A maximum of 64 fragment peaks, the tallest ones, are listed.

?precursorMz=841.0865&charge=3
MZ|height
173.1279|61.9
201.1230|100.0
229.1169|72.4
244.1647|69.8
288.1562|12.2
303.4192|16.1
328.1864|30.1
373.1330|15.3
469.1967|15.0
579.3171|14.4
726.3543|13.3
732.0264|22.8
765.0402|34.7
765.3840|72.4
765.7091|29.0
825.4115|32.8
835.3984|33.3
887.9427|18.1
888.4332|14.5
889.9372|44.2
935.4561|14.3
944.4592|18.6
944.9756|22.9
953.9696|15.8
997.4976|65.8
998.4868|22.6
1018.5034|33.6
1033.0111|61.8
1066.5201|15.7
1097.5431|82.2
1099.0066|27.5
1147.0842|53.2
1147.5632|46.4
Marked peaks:
y5 579.3171
y15^2 825.4115
y16^2 +E 889.9372
y17^2 +K 953.9696
y18^2 +S 997.4976
y19^2 +A 1033.0111
y20^2 +E 1097.5431
y20^3 732.0264
y21^2 +V 1147.0842
b2 +DI 229.1169
b3 +V 328.1864
y17-H2O^2 944.9756
b7-NH3 726.3543
a2 201.1230
precursor-NH3^3 835.3984
Ranked matches:
1) DIVEASKEGNERAETALEVFASR: 0.90
Modified residues: none
Error: -3.1 ppm
Matched intensity: 55%
Cleavages seen: 8 of 22
Taxon: Bacillus atrophaeus
Residues the ladder does not order: D1-I2, G9-E18, V19-R23

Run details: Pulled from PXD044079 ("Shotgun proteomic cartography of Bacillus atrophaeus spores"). The sample originates from Bacillus atrophaeus ATCC 9372. Conditions of this sample: strain: ATCC 9372; material: spores; extract: SDS-PAGE single band, trypsin digest. Protein cleavage by trypsin. Source instrument: Q Exactive HF.